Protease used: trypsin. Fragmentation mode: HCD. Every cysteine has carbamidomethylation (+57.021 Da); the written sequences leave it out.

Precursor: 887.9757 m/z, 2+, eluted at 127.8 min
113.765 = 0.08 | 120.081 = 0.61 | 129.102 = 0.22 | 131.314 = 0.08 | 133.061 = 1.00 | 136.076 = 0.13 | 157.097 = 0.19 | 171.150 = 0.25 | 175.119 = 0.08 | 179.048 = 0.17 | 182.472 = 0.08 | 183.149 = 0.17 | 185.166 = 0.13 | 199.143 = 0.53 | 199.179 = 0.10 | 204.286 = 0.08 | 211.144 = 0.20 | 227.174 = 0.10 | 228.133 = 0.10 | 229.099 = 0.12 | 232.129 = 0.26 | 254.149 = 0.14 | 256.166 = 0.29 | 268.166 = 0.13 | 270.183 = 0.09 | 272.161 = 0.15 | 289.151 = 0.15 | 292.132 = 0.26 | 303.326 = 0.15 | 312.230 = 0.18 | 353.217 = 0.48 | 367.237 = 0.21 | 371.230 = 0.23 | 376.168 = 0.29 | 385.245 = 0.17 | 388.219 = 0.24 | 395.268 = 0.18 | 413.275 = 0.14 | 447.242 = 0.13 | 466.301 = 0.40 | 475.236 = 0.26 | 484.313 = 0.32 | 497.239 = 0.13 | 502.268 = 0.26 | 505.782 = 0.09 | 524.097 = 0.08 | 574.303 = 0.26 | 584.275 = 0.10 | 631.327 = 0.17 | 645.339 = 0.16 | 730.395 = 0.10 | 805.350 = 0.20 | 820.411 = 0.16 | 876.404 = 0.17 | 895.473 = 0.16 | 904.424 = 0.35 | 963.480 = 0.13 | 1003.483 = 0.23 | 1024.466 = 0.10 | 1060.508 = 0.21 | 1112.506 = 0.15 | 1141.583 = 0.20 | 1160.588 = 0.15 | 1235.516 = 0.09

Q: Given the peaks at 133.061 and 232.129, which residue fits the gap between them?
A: The gap is 99.068, which matches valine (V), residue mass 99.068.

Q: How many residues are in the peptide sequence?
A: Length: 18 residues.

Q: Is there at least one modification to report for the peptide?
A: No reportable modification.

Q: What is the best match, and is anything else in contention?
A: VVITAPSSSAPMFVVGVN (confidence 0.99)

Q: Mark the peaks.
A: 133.061 y1, 232.129 y2, 289.151 y3, 388.219 y4, 199.143 b2, 312.230 b3, 413.275 b4, 484.313 b5, 1141.583 b12, 1003.483 y10-17, 395.268 b4-18, 466.301 b5-18, 171.150 a2, 256.166 int. VVG, 376.168 int. PMF, 385.245 int. VITA, 475.236 int. PMFV, 574.303 int. PMFVV, 631.327 int. PMFVVG, 120.081 imm F

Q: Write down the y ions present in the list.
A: y1, y2, y3 and y4.